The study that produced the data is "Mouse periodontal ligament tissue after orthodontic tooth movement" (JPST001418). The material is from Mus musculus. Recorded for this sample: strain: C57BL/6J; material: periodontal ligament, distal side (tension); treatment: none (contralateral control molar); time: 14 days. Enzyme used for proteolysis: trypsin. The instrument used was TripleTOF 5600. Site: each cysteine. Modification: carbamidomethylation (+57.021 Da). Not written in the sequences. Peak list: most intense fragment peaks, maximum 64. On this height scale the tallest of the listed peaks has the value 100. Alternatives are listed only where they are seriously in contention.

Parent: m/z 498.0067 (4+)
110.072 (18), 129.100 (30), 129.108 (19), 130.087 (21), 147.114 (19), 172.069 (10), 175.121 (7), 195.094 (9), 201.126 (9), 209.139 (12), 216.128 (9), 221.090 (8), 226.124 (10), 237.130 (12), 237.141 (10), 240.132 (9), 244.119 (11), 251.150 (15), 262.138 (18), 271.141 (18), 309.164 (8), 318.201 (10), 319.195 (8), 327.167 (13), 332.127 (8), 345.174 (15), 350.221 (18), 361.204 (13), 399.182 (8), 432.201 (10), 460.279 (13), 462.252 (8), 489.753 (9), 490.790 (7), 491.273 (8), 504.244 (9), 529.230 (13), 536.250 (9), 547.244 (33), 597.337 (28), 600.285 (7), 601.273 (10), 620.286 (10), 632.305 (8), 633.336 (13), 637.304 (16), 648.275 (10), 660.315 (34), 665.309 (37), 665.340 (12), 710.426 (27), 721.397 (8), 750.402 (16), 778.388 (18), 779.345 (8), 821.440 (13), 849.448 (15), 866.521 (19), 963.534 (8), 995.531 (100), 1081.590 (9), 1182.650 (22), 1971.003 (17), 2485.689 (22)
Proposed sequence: SKESDIM(ox)TTNGVIHVVDK - high, 99%
Elemental formula: C83H141N23O31S
Monoisotopic mass: 1987.9885 Da
Mass error: +4.6 ppm
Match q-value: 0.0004
Source protein: Periostin (Postn, Q62009)
Protein positions: 611-628
Observed mass: 1987.998 Da
Residues whose order the peaks leave open: S1-E3, T9-N10, G11-V12
Ions assigned:
110.072 18 Imm-H
129.100 30 ?
129.108 19 ?
130.087 21 y1-NH3
147.114 19 y1
172.069 10 ?
175.121 7 ?
195.094 9 ?
201.126 9 ?
209.139 12 ?
216.128 9 ?
221.090 8 ?
226.124 10 ?
237.130 12 ?
237.141 10 ?
240.132 9 ?
244.119 11 ?
251.150 15 ?
262.138 18 y2
271.141 18 int. NGV
309.164 8 ?
318.201 10 ?
319.195 8 ?
327.167 13 b3-H2O
332.127 8 ?
345.174 15 b3
350.221 18 ?
361.204 13 y3
399.182 8 ?
432.201 10 b4
460.279 13 y4
462.252 8 ?
489.753 9 ?
490.790 7 ?
491.273 8 ?
504.244 9 ?
529.230 13 b5-H2O
536.250 9 ?
547.244 33 b5
597.337 28 y5
600.285 7 ?
601.273 10 ?
620.286 10 ?
632.305 8 ?
633.336 13 ?
637.304 16 ?
648.275 10 ?
660.315 34 b6
665.309 37 ?
665.340 12 y12++
710.426 27 y6
721.397 8 ?
750.402 16 ?
778.388 18 ?
779.345 8 ?
821.440 13 ?
849.448 15 ?
866.521 19 y8
963.534 8 y9-NH3
995.531 100 ?
1081.590 9 y10
1182.650 22 y11
1971.003 17 ?
2485.689 22 ?